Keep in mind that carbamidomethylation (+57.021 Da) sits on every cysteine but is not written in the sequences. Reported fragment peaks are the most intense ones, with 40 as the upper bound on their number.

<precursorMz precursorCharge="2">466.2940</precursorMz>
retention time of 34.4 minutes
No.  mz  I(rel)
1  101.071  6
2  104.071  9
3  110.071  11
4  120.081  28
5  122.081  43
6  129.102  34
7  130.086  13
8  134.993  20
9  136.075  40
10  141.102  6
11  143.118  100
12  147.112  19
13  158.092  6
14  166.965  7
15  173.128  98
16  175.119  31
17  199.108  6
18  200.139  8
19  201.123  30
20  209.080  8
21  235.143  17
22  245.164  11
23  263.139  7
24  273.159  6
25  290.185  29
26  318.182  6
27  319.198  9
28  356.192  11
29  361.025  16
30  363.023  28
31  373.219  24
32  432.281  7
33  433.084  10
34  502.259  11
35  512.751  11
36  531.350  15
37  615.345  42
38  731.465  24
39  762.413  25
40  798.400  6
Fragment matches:
ion	m/z
a2	173.128
y1-18	129.102
b2	201.123
y7	731.465
y1	147.112
y5	531.350
y1-17	130.086
y3	319.198
y2-18	200.139
y4	432.281
Sequence: SITVVLTAK
P(correct): 0.99
Chemical formula: C42H78N10O13 | Calculated mass: 930.5750 Da | Mass error: -1.6 ppm | Matched intensity: 31% | Bond coverage: 5 of 8 | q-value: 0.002 | Observed mass: 930.573 Da | Order not shown by the fragments: S1-I2, T3-V4, T7-A8

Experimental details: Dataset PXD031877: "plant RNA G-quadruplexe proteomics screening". The sample was obtained from Arabidopsis thaliana. Recorded for this sample: material: 7-day-old seedling lysate. Proteins were cut into peptides with trypsin. Instrument of acquisition: Q Exactive HF-X.